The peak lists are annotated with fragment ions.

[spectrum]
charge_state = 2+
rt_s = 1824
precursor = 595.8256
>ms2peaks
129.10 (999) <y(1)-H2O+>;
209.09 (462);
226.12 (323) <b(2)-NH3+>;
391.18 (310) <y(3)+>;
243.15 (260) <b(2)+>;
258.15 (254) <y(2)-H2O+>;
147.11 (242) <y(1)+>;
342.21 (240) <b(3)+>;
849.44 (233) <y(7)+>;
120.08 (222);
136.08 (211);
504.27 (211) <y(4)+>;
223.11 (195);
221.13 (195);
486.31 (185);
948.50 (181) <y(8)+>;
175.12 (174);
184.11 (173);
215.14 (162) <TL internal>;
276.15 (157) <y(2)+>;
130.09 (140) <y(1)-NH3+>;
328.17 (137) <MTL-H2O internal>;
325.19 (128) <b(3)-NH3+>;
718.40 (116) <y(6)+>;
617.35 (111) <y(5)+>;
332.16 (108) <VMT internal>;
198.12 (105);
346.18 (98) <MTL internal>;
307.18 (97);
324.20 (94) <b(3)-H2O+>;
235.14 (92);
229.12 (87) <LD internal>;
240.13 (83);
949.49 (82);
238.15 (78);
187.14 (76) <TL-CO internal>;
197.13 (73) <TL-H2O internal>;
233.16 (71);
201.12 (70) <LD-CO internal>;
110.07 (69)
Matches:
#1 NKVMTLLDEK 99%
Modifications: none; Formula: C51H91N13O17S; Bonds covered: 8 of 9; Measured neutral mass: 1189.637 Da; Order taken from the database: N1-K2

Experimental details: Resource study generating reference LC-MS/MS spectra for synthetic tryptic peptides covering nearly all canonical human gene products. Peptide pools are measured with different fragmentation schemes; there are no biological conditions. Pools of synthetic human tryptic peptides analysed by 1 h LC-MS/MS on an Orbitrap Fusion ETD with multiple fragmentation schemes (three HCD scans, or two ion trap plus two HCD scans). Sample conditions: run type: standard. The fragmentation method was HCD. The sample consists of synthetic peptides.